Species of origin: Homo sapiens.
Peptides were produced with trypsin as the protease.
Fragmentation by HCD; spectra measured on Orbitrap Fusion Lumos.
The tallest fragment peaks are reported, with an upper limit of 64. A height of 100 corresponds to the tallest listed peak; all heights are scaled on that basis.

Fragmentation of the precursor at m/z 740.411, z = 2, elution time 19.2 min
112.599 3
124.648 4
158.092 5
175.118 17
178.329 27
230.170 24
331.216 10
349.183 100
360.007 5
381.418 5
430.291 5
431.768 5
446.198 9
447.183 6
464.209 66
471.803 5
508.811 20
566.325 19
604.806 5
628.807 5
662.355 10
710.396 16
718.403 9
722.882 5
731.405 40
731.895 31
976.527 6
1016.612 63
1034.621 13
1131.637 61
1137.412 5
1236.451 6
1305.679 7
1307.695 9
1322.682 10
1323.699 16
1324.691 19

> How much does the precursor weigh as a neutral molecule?
Neutral mass: 1478.807 Da; formula: (m/z − 1.00728) × 2.

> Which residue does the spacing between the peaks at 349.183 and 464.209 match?
The gap equals 115.026 and corresponds to asparagine (N) with deamidation, which has a residue mass of 115.027.

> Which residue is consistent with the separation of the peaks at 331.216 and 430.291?
Difference 99.075, in line with valine (V) (residue mass 99.068).

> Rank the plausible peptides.
(+229.16)-TVK(+229.16)NDN(+0.98)SSR
How sure: high, 98%

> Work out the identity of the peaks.
349.183 (y_3), 464.209 (y_4), 1016.612 (b_5), 1131.637 (b_6), 731.405 (p-H2O²⁺), 731.895 (p-NH3²⁺), 230.170 (cleaved tag), 508.811 (b_5²⁺), 566.325 (b_6²⁺), 175.118 (y_1), 331.216 (b_1), 446.198 (y_4-H2O), 447.183 (y_4-NH3), 430.291 (b_2), 158.092 (y_1-NH3)

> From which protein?
Myosin-10 (MYH10, P35580), residues 233 to 241 (not unique: other genes encoding it, 3).

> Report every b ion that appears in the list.
b1, b2, b5 and b6.

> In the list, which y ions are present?
y1, y3 and y4.